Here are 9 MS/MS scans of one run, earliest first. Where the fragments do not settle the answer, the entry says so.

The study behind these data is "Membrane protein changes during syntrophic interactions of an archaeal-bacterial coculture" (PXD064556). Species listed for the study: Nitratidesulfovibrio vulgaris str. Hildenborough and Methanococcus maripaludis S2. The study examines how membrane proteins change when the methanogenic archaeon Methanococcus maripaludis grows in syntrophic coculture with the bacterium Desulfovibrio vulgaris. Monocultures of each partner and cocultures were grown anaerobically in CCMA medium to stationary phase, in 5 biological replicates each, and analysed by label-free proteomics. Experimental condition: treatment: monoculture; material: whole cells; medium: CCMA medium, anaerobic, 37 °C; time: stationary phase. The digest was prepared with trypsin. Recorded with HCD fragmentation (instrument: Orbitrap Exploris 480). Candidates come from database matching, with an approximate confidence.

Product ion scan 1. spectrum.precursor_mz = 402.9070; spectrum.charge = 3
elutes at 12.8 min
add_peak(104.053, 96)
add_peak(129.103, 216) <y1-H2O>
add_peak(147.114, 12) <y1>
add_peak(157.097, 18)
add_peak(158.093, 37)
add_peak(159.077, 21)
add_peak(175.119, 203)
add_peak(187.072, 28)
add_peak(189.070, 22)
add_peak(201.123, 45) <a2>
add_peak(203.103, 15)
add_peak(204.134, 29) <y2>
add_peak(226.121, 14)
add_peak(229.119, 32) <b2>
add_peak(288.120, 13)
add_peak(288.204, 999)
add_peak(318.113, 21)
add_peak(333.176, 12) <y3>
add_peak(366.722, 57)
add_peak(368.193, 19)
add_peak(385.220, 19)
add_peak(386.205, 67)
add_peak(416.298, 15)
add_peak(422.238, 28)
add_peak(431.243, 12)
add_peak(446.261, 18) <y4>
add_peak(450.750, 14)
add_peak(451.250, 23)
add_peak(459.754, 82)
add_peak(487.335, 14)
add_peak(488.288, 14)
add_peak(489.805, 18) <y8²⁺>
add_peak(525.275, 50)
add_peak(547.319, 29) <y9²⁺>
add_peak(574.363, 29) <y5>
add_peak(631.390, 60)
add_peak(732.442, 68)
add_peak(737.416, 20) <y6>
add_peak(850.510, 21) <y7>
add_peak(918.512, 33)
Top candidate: LDKIYKIEGK (90%)
Calculated monoisotopic mass: 1205.7020 Da
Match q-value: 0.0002
Order taken from the database: none

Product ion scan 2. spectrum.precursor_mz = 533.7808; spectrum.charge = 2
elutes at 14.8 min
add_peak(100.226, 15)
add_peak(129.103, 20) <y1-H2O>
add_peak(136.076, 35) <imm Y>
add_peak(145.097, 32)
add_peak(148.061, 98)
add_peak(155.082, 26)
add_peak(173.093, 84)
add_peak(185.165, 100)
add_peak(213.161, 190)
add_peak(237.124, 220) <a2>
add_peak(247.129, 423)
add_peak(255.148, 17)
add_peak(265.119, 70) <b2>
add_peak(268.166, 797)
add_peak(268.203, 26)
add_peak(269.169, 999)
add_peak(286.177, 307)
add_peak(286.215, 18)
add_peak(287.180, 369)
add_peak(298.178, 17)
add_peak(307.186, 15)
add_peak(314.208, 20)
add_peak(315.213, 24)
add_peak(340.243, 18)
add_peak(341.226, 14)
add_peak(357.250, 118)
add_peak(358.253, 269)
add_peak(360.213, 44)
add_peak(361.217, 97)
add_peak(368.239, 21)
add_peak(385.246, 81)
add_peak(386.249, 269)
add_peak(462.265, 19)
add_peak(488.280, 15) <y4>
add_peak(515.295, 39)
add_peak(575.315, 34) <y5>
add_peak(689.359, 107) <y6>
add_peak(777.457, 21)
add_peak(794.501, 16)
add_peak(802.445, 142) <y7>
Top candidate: TYLNSNNIK (90%)
Calculated monoisotopic mass: 1065.5455 Da
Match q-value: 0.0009
Order taken from the database: T1-Y2, N6-K9

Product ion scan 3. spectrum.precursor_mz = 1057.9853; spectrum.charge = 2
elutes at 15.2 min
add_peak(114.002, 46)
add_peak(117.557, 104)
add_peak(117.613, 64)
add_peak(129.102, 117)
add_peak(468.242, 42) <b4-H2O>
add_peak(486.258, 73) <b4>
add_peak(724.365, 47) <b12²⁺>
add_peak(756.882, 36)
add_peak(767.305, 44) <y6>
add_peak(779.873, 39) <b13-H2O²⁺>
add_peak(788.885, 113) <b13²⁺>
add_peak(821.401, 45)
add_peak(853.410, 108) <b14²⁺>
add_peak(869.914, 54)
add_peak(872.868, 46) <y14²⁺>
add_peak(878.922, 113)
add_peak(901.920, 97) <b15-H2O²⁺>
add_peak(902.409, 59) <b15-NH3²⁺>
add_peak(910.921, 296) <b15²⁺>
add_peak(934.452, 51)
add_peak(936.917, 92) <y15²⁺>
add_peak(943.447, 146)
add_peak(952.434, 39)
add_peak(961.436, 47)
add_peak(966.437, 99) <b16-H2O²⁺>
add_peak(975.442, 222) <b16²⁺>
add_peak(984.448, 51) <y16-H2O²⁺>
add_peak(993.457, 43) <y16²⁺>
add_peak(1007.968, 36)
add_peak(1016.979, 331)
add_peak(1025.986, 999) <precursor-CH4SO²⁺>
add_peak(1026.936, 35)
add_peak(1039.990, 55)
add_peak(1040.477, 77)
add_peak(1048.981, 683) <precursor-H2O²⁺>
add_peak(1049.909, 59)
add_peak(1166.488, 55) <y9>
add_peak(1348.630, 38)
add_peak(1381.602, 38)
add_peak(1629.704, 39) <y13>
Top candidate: ELKDM(ox)TSKRQDVEEDEF (99%)
Calculated monoisotopic mass: 2113.9474 Da
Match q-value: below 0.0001
Order taken from the database: M5-K8, R9-D11

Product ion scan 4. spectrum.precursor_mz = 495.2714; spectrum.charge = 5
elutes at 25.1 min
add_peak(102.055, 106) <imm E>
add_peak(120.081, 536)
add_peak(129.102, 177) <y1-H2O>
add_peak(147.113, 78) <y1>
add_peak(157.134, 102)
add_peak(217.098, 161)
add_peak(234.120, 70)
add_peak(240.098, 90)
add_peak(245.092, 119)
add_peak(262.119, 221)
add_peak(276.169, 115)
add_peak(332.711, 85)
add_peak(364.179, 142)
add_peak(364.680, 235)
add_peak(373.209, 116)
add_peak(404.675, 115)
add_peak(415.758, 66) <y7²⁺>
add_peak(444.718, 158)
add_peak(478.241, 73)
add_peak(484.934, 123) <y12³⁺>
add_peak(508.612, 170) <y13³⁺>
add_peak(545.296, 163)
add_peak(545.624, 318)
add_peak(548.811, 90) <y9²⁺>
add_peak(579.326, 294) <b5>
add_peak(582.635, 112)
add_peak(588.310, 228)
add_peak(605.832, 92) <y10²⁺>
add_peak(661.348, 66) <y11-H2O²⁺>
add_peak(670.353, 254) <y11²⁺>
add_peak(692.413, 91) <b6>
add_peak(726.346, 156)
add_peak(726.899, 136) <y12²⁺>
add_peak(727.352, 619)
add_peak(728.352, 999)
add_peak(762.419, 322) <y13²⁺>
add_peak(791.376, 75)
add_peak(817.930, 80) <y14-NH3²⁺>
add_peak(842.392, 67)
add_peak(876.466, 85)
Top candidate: KHEIAIEQAIENHEIRVEVSK (90%)
Calculated monoisotopic mass: 2471.3132 Da
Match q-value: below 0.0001
Order taken from the database: K1-A5, E7-Q8, H13-E14, I15-S20

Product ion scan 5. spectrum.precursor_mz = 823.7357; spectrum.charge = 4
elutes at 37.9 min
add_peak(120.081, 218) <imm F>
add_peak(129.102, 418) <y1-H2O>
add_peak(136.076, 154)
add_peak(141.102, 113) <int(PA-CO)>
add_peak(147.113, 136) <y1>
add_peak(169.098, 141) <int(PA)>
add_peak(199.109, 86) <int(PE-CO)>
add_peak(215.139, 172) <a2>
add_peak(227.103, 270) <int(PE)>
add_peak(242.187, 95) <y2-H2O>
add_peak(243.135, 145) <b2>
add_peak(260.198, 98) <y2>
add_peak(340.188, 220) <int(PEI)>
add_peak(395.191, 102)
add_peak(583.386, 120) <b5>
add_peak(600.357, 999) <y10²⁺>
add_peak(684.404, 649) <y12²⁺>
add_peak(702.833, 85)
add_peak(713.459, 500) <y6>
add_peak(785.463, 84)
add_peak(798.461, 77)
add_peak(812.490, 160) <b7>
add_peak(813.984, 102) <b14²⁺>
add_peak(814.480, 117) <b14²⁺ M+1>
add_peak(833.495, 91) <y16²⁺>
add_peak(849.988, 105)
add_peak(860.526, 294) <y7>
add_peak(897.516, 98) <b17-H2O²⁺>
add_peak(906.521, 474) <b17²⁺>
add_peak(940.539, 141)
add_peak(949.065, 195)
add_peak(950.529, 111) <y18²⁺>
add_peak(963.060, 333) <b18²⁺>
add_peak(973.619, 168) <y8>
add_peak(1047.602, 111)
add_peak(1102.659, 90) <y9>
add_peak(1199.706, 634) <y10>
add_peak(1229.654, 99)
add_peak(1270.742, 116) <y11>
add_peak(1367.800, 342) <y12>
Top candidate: EILKVTQKPEIISFAGGLPAPELFPVKEIK (99%)
Calculated monoisotopic mass: 3290.8894 Da
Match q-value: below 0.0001
Order taken from the database: E1-I2, L3-V5, T6-Q7, K8-I12, S13-F14, A15-G17, P25-E28

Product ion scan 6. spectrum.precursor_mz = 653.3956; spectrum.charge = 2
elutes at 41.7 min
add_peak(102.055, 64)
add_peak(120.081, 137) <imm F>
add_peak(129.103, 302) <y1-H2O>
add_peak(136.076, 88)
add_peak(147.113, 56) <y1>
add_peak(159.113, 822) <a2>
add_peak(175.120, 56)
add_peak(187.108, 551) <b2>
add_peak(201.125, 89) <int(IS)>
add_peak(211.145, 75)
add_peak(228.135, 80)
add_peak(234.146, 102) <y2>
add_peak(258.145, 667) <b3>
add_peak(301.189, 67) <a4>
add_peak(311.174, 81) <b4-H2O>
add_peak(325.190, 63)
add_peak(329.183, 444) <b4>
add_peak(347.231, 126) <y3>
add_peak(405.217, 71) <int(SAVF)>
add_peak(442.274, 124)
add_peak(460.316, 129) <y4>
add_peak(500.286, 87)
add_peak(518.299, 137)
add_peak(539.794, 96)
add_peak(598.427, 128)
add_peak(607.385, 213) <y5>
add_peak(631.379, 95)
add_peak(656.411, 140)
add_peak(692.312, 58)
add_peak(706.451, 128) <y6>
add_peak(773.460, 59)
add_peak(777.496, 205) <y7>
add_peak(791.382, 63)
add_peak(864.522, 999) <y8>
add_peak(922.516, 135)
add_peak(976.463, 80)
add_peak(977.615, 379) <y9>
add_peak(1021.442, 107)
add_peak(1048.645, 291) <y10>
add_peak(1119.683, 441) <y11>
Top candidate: SVAAISAVFLLSK (99%)
Calculated monoisotopic mass: 1304.7704 Da
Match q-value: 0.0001
Order taken from the database: S1-V2

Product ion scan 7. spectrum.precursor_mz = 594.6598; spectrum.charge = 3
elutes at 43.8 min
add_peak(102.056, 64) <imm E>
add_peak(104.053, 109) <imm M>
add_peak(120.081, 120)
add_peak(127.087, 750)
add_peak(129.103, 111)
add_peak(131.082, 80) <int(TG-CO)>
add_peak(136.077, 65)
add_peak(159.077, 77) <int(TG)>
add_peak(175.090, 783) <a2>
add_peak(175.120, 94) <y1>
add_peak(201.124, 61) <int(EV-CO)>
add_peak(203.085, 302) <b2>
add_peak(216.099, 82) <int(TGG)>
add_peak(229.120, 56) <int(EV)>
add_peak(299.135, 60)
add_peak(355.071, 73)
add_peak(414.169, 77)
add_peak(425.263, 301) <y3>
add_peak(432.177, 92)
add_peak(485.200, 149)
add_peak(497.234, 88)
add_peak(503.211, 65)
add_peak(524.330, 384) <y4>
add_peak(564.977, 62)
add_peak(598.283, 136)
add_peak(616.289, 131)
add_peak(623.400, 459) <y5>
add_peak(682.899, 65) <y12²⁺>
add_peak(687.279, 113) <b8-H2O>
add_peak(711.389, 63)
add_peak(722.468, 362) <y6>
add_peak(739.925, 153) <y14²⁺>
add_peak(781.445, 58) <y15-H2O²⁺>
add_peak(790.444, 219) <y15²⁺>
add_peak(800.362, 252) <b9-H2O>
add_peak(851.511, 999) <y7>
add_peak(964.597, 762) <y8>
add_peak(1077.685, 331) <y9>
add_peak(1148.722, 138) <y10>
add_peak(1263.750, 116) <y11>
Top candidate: AMTGGTDALIEVVVHLR (99%)
Calculated monoisotopic mass: 1780.9506 Da
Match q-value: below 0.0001
Order taken from the database: A1-M2, H15-L16

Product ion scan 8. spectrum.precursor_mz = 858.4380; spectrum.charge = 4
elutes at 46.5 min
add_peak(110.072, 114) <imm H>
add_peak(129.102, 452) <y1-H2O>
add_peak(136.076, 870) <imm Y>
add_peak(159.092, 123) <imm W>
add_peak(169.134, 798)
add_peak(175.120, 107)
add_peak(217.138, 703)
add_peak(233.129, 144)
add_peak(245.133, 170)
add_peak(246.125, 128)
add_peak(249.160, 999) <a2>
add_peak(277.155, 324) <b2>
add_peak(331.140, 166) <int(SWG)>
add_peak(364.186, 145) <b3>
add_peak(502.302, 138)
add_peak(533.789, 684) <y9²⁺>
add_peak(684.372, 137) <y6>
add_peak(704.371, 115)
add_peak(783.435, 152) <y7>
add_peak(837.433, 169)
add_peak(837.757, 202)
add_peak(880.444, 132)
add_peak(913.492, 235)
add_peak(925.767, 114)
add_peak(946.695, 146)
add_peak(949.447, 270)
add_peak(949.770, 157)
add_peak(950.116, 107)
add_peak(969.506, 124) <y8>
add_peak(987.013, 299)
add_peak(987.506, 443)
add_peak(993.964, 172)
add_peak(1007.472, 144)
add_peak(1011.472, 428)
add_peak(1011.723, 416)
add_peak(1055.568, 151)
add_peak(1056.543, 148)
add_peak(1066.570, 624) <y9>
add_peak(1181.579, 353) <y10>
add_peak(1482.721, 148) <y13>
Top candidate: YISWGIADALKPEELYVSDVDPWVEHATVK (45%); else YLSWGIADALKPEELYVSDVDPWVEHATVK (45%)

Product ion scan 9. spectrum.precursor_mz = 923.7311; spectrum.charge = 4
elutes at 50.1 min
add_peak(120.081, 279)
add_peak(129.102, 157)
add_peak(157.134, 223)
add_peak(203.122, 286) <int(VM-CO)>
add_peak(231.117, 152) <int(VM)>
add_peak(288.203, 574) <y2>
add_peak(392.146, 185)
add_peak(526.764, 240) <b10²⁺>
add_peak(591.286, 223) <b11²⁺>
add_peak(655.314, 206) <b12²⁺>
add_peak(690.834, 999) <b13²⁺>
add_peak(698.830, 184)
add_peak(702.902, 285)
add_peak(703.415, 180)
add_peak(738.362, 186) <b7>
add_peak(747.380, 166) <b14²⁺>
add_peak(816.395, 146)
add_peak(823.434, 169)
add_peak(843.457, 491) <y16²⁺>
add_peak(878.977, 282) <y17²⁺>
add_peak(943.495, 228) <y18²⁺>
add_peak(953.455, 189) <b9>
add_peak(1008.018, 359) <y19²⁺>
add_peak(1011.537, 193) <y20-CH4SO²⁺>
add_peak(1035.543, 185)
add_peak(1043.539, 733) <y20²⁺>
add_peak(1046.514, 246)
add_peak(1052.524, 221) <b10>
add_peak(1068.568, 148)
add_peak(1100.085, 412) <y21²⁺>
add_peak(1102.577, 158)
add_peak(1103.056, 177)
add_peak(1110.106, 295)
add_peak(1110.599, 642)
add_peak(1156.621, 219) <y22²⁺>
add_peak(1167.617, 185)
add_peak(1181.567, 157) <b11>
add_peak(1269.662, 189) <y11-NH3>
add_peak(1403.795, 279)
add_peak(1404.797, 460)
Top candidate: HGVVMDVTNVEQALIAEEAGATAVM(ox)ALERVPADIR (90%)
Calculated monoisotopic mass: 3690.8709 Da
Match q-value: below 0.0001
Order taken from the database: H1-V7, T8-N9, G20-D33, I34-R35